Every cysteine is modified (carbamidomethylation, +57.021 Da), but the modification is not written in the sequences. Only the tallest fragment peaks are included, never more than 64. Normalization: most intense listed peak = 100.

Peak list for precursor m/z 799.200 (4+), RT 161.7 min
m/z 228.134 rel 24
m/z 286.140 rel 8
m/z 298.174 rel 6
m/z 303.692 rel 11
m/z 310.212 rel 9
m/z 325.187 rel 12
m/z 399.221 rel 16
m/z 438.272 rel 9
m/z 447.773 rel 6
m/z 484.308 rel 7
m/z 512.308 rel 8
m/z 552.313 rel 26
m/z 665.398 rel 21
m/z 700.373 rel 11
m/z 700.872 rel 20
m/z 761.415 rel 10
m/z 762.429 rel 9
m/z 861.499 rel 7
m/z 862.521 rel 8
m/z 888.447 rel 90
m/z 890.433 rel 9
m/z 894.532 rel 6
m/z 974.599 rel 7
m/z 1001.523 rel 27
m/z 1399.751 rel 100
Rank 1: INPAGVIPVIFASSITTIPSTILPFFQHGR
Confidence: probable, 90%
Mods: none | Calculated mass: 3192.7699 Da | Share of listed intensity explained: 80% | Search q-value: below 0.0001 | Organism: Streptococcus mutans
Explained peaks:
mz,ion
228.134,b2
286.140,internal PST
298.174,internal IPS
310.212,internal VIP
325.187,b3
399.221,internal TIPS
438.272,internal PAGVI
512.308,internal PSTIL
552.313,b6
665.398,b7
700.373,y12^2
888.447,y7
974.599,b10
1001.523,y8
1399.751,y12

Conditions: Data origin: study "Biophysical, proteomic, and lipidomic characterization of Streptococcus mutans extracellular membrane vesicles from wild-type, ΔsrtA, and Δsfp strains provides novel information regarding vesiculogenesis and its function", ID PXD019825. The material is from Streptococcus mutans serotype C. Recorded for this sample: material: cytoplasmic membrane; medium: Terleckyj defined medium; genotype: srtA deletion. Digestion was done with trypsin. Note that the instrument was Q Exactive HF.